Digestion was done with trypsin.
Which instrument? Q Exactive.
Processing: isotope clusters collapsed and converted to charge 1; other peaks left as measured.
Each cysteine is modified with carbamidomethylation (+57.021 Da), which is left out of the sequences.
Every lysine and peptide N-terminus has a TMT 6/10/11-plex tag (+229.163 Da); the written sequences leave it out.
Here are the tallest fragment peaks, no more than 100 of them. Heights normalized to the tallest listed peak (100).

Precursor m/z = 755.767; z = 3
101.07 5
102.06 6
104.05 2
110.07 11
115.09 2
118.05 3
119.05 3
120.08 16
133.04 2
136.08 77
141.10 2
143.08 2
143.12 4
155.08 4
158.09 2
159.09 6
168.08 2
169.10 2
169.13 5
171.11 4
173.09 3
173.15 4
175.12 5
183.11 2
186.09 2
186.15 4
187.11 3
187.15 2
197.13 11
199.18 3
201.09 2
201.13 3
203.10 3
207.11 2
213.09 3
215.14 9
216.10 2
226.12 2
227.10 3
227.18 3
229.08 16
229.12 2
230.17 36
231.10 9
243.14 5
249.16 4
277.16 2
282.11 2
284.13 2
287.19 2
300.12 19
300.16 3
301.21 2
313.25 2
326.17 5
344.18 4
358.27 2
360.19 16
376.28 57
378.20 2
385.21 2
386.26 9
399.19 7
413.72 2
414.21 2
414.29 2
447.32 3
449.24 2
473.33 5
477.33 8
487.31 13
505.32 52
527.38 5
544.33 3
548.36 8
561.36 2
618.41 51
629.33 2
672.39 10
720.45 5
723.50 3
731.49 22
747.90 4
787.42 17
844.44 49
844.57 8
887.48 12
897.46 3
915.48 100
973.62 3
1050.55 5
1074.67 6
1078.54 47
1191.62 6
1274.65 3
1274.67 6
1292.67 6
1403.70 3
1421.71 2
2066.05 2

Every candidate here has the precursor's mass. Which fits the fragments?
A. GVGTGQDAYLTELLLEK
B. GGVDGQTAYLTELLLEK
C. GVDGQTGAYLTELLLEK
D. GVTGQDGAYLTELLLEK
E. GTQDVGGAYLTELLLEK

D

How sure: near certain, 99%
Peak assignments: y(1) +K at 376.28 | y(2) +E at 505.32 | y(3) +L at 618.41 | y(4) +L at 731.49 | y(5) +L at 844.57 | y(6) +E at 973.62 | y(7) +T at 1074.67 | b(1) +G at 287.19 | b(2) +V at 386.26 | b(3) +T at 487.31 | b(4) +G at 544.33 | b(5) +Q at 672.39 | b(6) +D at 787.42 | b(7) +G at 844.44 | b(8) +A at 915.48 | b(9) +Y at 1078.54 | b(10) +L at 1191.62 | b(11) +T at 1292.67 | b(12) +E at 1421.71 | b(8)-H2O at 897.46 | b(11)-H2O at 1274.65 | b(12)-H2O at 1403.70 | a(2) at 358.27 | a(8) at 887.48 | a(9) at 1050.55 | GQ-CO internal at 158.09 | VT-H2O internal at 183.11 | GQ internal at 186.09 | LT-CO internal at 187.15 | LT-H2O internal at 197.13 | LL-CO internal at 199.18 | VT internal at 201.13 | TE-CO internal at 203.10 | TE-H2O internal at 213.09 | LT internal at 215.14 | LL internal at 227.18 | TE internal at 231.10 | EL internal at 243.14 | YL-CO internal at 249.16 | YL internal at 277.16 | LTE-H2O internal at 326.17 | LTE internal at 344.18 | YLT-H2O internal at 360.19 | YLT internal at 378.20 | AYLT internal at 449.24 | imm Q at 101.07 | imm E at 102.06 | imm Y at 136.08 | tag ion at 230.17